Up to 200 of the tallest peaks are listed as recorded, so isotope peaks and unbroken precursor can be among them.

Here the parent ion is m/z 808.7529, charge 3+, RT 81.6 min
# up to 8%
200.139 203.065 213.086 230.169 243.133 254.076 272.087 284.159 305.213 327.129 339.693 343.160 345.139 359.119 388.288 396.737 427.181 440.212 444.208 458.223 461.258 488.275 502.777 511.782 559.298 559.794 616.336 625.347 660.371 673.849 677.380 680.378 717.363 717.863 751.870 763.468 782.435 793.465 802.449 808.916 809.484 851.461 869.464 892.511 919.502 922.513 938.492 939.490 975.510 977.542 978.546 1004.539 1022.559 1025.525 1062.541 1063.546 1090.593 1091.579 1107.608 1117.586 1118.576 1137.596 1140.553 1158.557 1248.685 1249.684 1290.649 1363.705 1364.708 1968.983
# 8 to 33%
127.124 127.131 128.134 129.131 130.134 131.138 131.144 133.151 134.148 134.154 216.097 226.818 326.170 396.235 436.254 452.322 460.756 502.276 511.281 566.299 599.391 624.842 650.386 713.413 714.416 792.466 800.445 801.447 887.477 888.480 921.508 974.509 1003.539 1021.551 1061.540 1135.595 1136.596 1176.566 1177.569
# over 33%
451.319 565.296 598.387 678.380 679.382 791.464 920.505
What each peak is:
- reporter, 127.124
- reporter, 127.131
- reporter, 128.134
- reporter, 129.131
- reporter, 130.134
- reporter, 131.138
- reporter, 131.144
- reporter, 133.151
- reporter, 134.148
- reporter, 134.154
- internal DS, 203.065
- internal TN, 216.097
- internal EI, 243.133
- whole tag, 305.213
- internal ETN-H2O, 327.129
- internal NID, 343.160
- internal ETN, 345.139
- b1, 436.254
- internal TNID, 444.208
- y1, 451.319
- y1 M+1, 452.322
- internal LETN, 458.223
- b2, 565.296
- b2 M+1, 566.299
- y2, 598.387
- y2 M+1, 599.391
- a3, 650.386
- b3-H2O, 660.371
- b3, 678.380
- b3 M+1, 679.382
- y3, 713.413
- y3 M+1, 714.416
- a4, 763.468
- y4-H2O, 782.435
- b4, 791.464
- b4 M+1, 792.466
- b4 M+2, 793.465
- y4, 800.445
- y4 M+1, 801.447
- y4 M+2, 802.449
- y5-H2O, 869.464
- y5, 887.477
- y5 M+1, 888.480
- a5, 892.511
- b5, 920.505
- b5 M+1, 921.508
- b5 M+2, 922.513
- y6, 974.509
- y6 M+1, 975.510
- b6-H2O, 1003.539
- b6-H2O M+1, 1004.539
- b6, 1021.551
- b6 M+1, 1022.559
- y7, 1061.540
- y7 M+1, 1062.541
- y7 M+2, 1063.546
- a7, 1107.608
- b7-H2O, 1117.586
- b7, 1135.595
- b7 M+1, 1136.596
- b7 M+2, 1137.596
- y8-H2O, 1158.557
- y8, 1176.566
- y8 M+1, 1177.569
- b8, 1248.685
- b8 M+1, 1249.684
- b9, 1363.705
First choice: [TMTpro]-MEILETNIDSSSSDFK[TMTpro]
ID confidence: secure, 99%
Alternatives: none
Mods: a TMTpro tag on the N-terminus and a TMTpro tag on K16
Monoisotopic mass: 2423.2387 Da
Explained intensity: 81%
Bond coverage: 15 of 15
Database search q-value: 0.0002
Protein: 3-methylcrotonoyl-CoA carboxylase beta subunit (mccB, Q6MHG5)
Species: Bdellovibrio bacteriovorus
Measured neutral mass: 2423.237 Da
Residues whose order the peaks leave open: none

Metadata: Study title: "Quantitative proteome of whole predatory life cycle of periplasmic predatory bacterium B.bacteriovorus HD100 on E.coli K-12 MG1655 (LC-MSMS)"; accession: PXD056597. Sample organism: Bdellovibrio bacteriovorus HD100. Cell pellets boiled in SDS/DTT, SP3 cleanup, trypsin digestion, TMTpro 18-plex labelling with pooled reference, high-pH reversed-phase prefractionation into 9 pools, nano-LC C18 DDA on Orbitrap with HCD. Conditions of this sample: strain: HD100 and K-12 MG1655; material: cell pellet; genotype: wild type; medium: Ca/HEPES buffer. The digesting enzyme was trypsin. Spectrometer: Orbitrap Fusion Lumos.